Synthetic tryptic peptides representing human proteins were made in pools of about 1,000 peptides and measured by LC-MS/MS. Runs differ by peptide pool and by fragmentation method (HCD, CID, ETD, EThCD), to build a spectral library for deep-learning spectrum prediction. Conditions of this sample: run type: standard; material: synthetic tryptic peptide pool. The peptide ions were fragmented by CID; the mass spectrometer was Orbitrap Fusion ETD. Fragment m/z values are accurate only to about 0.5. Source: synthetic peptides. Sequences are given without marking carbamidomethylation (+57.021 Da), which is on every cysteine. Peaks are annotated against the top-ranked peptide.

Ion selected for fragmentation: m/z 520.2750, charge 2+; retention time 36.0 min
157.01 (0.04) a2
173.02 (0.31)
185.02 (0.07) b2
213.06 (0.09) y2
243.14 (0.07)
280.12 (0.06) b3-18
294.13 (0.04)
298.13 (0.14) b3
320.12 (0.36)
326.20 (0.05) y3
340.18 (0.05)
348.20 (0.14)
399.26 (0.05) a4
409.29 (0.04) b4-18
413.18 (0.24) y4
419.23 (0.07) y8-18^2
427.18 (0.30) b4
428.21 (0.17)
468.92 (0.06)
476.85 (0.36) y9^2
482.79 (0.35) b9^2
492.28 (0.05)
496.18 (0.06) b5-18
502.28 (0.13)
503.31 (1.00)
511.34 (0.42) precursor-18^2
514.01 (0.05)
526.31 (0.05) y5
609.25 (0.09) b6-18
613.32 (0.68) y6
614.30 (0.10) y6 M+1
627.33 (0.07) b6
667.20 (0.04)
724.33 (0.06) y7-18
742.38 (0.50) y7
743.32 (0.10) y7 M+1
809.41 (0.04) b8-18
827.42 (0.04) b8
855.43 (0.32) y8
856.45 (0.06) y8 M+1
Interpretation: SPLESLSLHG
Match confidence: 99%
Cleavages seen: 9 of 9